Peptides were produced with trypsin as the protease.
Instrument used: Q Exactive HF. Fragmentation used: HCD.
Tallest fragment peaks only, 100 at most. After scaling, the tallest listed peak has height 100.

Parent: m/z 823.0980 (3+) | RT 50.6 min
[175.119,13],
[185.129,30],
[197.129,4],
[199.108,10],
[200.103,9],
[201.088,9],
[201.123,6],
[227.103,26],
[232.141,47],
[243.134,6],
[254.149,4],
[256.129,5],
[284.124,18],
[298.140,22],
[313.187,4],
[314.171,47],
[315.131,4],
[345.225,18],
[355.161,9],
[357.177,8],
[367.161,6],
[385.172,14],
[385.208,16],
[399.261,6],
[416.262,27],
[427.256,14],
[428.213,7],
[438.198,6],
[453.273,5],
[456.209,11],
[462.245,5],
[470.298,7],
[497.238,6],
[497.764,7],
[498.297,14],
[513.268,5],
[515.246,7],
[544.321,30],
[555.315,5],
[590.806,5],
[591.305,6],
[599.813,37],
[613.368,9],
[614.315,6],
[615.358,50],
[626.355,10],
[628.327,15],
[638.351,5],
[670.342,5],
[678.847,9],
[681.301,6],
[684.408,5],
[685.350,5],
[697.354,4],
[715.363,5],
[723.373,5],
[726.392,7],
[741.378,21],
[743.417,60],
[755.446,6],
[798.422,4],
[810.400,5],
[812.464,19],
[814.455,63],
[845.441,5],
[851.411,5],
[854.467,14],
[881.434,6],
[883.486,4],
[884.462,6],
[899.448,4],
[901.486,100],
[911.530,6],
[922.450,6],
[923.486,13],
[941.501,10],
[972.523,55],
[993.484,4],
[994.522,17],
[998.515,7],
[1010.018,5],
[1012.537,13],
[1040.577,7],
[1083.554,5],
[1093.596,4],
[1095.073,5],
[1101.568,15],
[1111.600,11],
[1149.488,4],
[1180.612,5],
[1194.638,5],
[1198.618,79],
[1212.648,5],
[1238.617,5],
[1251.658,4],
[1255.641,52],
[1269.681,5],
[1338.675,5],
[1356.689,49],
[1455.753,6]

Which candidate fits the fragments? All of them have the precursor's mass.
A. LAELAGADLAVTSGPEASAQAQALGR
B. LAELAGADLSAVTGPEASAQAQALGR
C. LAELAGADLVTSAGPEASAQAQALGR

B, sequence LAELAGADLSAVTGPEASAQAQALGR.

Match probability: 0.99
Explained peaks: 175.119 -> y1, 185.129 -> b2, 199.108 -> int. PE-CO, 200.103 -> int. AQ, 201.088 -> int. AE, 201.123 -> int. LS, 227.103 -> int. PE, 232.141 -> y2, 243.134 -> int. EL, 256.129 -> int. TGP, 284.124 -> int. GPE, 298.140 -> int. PEA, 313.187 -> int. QAL, 314.171 -> b3, 315.131 -> int. AGAD, 345.225 -> y3, 355.161 -> int. GPEA, 357.177 -> int. GADL, 385.172 -> int. TGPE, 385.208 -> int. AELA, 399.261 -> a4, 416.262 -> y4, 427.256 -> b4, 456.209 -> int. PEASA, 470.298 -> a5, 498.297 -> b5, 544.321 -> y5, 555.315 -> b6, 590.806 -> y12-H2O²⁺, 591.305 -> y12-NH3²⁺, 599.813 -> y12²⁺, 615.358 -> y6, 626.355 -> b7, 628.327 -> y13²⁺, 678.847 -> y14²⁺, 723.373 -> b8-H2O, 726.392 -> y7-NH3, 741.378 -> b8, 743.417 -> y7, 814.455 -> y8, 854.467 -> b9, 884.462 -> y9-NH3, 901.486 -> y9, 923.486 -> b10-H2O, 941.501 -> b10, 972.523 -> y10, 994.522 -> b11-H2O, 1012.537 -> b11, 1083.554 -> y11-H2O, 1093.596 -> b12-H2O, 1101.568 -> y11, 1111.600 -> b12, 1180.612 -> y12-H2O, 1194.638 -> b13-H2O, 1198.618 -> y12, 1212.648 -> b13, 1238.617 -> y13-NH3, 1251.658 -> b14-H2O, 1255.641 -> y13, 1269.681 -> b14, 1338.675 -> y14-H2O, 1356.689 -> y14, 1455.753 -> y15